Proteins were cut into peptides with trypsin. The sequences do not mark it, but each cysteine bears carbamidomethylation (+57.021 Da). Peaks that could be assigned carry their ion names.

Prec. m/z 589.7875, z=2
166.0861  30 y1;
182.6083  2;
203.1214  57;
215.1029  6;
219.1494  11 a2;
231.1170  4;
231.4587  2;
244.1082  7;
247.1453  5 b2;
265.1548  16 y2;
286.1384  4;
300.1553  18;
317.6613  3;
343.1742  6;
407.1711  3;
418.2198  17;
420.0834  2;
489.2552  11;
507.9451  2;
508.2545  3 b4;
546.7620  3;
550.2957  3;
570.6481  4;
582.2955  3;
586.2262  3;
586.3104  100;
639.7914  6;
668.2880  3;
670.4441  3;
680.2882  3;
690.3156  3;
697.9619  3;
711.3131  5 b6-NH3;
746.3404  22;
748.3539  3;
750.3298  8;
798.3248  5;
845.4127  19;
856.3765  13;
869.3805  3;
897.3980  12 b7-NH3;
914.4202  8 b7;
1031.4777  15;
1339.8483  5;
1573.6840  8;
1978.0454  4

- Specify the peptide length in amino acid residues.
  The peptide is 9 residues long.

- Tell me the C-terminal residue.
  Phenylalanine, F.

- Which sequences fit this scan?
  1) VFFNYGWVF (0.98)

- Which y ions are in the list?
  y1 and y2.

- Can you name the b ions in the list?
  b2, b4 and b7.

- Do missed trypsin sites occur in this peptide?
  None present.

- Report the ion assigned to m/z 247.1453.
  m/z 247.1453 = b2; the first 2 residues (VF), charge 1+.